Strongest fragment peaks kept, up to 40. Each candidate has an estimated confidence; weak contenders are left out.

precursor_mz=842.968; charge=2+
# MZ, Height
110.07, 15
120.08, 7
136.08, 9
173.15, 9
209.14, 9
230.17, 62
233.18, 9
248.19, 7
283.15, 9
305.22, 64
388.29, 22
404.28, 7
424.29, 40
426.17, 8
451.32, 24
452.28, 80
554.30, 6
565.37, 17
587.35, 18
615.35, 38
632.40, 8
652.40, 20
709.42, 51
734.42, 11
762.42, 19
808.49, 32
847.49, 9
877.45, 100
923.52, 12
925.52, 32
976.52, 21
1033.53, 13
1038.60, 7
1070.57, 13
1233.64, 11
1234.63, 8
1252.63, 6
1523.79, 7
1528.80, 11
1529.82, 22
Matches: {"(tmtpro)-FYFDVGSNK(tmtpro)": "99%"}
Elemental formula: C67[13C]14H119N13[15N]4O21
Explained intensity: 71%
From protein: Purine-rich element-binding protein gamma (Purg, Q8R4E6)
Measured neutral mass: 1683.921 Da
Assignments: 120.08 (immonium F); 136.08 (immonium Y); 305.22 (whole tag); 424.29 (a1+); 426.17 (internal YFD); 451.32 (y1+); 452.28 (b1+); 565.37 (y2+); 587.35 (a2+); 615.35 (b2+); 652.40 (y3+); 709.42 (y4+); 734.42 (a3+); 762.42 (b3+); 808.49 (y5+); 877.45 (b4+); 923.52 (y6+); 976.52 (b5+); 1033.53 (b6+); 1070.57 (y7+); 1233.64 (y8+); 1234.63 (b8+)
Apparently also in the isolation window: (tmtpro)-VLDSGAPIK(tmtpro)IPVGPETLGR, 3+, precursor 843.18. Ions: 632.40 (b3+); 847.49 (b6+); 925.52 (y9+); 1038.60 (y10+)

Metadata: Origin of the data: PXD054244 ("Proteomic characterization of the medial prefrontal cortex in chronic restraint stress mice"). The sample material stems from Mus musculus. Sample details: material: medial prefrontal cortex. Enzymatic digestion was performed using trypsin. The instrument was Orbitrap Fusion Lumos.